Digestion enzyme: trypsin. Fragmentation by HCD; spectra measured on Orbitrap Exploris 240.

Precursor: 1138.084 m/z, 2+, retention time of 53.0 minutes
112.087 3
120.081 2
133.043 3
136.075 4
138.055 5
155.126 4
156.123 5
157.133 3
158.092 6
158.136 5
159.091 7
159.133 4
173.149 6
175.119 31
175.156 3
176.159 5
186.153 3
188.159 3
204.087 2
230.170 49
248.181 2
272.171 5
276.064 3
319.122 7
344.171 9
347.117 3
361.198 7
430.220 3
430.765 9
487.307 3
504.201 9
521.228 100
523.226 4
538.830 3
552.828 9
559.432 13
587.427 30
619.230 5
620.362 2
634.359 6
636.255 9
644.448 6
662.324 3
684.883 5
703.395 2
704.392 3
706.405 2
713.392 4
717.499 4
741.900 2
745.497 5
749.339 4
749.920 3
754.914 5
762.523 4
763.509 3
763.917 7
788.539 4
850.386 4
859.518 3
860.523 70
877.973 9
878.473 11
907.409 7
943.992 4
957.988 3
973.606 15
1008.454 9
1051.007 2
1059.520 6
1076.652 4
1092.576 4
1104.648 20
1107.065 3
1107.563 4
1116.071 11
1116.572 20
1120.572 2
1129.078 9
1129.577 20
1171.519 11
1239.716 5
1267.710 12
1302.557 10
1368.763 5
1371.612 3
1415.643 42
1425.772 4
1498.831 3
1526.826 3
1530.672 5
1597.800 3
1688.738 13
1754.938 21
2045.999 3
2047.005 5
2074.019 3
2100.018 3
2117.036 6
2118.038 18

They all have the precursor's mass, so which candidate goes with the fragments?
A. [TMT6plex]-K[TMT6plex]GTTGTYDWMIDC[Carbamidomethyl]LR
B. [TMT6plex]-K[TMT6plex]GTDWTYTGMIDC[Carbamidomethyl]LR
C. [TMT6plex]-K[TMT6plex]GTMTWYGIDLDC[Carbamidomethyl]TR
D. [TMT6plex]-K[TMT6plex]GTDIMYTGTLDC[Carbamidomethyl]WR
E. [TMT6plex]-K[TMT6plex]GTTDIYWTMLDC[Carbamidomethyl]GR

The answer is [TMT6plex]-K[TMT6plex]GTDIMYTGTLDC[Carbamidomethyl]WR, option D.

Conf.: 0.99
Identified fragments:
ion	m/z
y3	521.228
b4	860.523
whole tag	230.170
y11	1415.643
y1	175.119
b1	587.427
b12	1754.938
prec-NH3^2+	1129.577
b6	1104.648
b5	973.606
a1	559.432
y14	1688.738
b7	1267.710
b12^2+ isotope	878.473
y9	1171.519
y10	1302.557
y4	636.255
y8	1008.454
y2-NH3	344.171
b12^2+	877.973
prec-H2O^2+	1129.078
y3-NH3	504.201
y2	361.198
b10^2+	763.917
W immonium	159.091
y7	907.409
int(C[Carbamidomethyl]W-CO)	319.122
y1-NH3	158.092
b7^2+	634.359
b2	644.448
y4-NH3	619.230
b8	1368.763
y12	1530.672
b8^2+	684.883
a7	1239.716
b3	745.497
b10-H2O^2+	754.914
a3	717.499
b9^2+	713.392
a6	1076.652
Y immonium	136.075
b9	1425.772
y6	850.386
y5	749.339
b10	1526.826
C(cam) immonium	133.043
b9-H2O^2+	704.392
R-NH3 immonium	112.087
int(DC[Carbamidomethyl])	276.064
a10	1498.831
int(C[Carbamidomethyl]W)	347.117
b13^2+	957.988